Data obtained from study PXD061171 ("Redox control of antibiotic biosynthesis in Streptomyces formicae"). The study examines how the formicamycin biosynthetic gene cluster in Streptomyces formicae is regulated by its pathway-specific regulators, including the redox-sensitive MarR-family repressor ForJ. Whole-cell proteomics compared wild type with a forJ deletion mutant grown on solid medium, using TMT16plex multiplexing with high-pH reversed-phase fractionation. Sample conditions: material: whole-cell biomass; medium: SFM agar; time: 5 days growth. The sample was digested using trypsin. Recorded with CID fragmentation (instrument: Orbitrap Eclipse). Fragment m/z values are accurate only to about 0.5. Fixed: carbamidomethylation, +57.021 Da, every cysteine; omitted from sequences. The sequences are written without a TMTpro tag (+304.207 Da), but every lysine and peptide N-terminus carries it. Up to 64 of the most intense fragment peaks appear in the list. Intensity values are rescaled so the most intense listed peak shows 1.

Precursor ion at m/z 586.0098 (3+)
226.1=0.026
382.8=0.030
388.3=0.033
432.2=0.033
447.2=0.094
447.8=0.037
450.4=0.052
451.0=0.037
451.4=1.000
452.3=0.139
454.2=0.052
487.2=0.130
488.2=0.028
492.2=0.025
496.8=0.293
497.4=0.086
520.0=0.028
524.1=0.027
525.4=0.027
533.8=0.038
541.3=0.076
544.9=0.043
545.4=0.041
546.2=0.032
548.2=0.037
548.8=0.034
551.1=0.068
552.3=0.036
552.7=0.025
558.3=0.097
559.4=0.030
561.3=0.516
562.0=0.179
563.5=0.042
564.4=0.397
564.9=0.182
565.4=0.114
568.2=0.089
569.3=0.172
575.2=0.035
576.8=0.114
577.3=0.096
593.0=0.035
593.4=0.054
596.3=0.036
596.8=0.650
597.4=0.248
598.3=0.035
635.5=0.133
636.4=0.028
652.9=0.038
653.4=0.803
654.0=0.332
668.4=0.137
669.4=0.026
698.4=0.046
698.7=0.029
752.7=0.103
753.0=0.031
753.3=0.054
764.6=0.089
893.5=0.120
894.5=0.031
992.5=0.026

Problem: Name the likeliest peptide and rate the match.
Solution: AYEPQVEALK
P(correct): 99%
Competing matches: -

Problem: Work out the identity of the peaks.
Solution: y1 = 451.4 | y2 = 564.4 | y3 = 635.5 | y4 = 764.6 | y5++ = 432.2 | y7++ = 544.9 | b3 = 668.4 | b5 = 893.5 | b5++ = 447.2 | b6 = 992.5 | b7++ = 561.3 | b8++ = 596.8 | b9++ = 653.4 | y1 M+1 = 452.3 | y3 M+1 = 636.4 | b3 M+1 = 669.4 | b5 M+1 = 894.5

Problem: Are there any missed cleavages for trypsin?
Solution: No site was missed.

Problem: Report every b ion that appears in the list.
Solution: b3, b5, b6, b7, b8 and b9.